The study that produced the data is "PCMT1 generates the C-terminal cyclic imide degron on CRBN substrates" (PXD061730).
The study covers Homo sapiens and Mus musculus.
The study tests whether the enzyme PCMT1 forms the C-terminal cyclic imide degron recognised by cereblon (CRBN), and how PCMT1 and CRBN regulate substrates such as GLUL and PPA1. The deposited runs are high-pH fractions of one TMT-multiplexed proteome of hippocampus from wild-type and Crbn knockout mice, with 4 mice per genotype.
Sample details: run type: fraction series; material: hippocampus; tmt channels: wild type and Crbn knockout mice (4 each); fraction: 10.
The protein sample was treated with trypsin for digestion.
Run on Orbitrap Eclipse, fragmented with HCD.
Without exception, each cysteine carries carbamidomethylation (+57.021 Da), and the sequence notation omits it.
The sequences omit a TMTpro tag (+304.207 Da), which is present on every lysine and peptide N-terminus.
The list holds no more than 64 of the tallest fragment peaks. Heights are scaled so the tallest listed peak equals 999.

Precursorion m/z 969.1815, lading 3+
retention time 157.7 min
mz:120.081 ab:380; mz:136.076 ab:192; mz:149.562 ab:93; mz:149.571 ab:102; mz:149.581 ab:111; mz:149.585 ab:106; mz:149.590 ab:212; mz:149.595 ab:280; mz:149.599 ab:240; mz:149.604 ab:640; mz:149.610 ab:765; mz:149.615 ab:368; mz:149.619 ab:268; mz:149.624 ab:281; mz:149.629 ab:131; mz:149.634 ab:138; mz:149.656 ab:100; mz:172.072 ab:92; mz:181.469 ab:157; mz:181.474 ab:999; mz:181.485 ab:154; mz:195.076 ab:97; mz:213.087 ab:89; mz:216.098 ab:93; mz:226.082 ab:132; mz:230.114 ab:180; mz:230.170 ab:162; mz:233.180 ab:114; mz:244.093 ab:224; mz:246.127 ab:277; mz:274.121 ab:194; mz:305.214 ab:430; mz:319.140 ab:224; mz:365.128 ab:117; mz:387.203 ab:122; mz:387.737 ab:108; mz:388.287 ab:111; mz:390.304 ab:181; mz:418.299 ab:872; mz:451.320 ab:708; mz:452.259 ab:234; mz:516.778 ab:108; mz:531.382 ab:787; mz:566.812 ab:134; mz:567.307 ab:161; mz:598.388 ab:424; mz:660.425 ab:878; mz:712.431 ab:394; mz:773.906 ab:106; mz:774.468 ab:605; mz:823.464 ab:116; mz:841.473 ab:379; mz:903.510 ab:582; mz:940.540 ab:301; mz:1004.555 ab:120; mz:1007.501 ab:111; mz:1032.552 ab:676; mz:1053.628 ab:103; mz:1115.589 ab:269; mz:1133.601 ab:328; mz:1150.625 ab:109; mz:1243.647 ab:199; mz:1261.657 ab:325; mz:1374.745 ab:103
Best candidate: LLENEETQINGFCIVENFK - confident, 99%
PTMs: only the fixed ones | Formula: C117[13C]14H207N27[15N]4O40S | Calculated mass: 2904.5188 Da | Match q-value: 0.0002 | Protein match: Retinaldehyde-binding protein 1 (Rlbp1, Q9Z275) | Position in protein: 187-205 | Organism: Mus musculus | Measured neutral mass: 2904.523 Da
Identified fragments: 451.32 y1; 598.39 y2; 712.43 y3; 841.47 y4; 940.54 y5; 1053.63 y6; 418.30 b1; 531.38 b2; 660.43 b3; 774.47 b4; 903.51 b5; 1032.55 b6; 1133.60 b7; 1261.66 b8; 1374.75 b9; 823.46 y4-H2O; 1115.59 b7-H2O; 1243.65 b8-H2O; 390.30 a1; 1004.56 a6; 172.07 internal NG; 216.10 internal EN-CO; 226.08 internal EN-H2O; 230.11 internal TQ; 244.09 internal EN; 246.13 internal CI-CO; 274.12 internal CI; 319.14 internal NGF; 365.13 internal GFC; 120.08 imm. F; 305.21 tag ion